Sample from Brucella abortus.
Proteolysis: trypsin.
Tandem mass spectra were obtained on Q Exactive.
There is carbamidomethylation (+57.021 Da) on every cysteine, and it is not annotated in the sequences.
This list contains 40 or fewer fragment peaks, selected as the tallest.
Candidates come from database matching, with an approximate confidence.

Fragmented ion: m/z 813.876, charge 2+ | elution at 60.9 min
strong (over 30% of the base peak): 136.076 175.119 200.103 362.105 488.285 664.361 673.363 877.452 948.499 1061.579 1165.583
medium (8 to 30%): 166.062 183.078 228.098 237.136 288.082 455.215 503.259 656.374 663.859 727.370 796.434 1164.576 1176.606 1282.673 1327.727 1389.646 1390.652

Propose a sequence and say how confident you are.
DGDYDLAGFAVGAAER
ID confidence: almost certain

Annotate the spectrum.
136.076 (imm(Y)); 175.119 (y1); 200.103 (int. GAA); 288.082 (b3); 503.259 (y5); 673.363 (y7); 877.452 (y9); 948.499 (y10); 1061.579 (y11); 1176.606 (y12)

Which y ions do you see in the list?
y1, y5, y7, y9, y10, y11 and y12.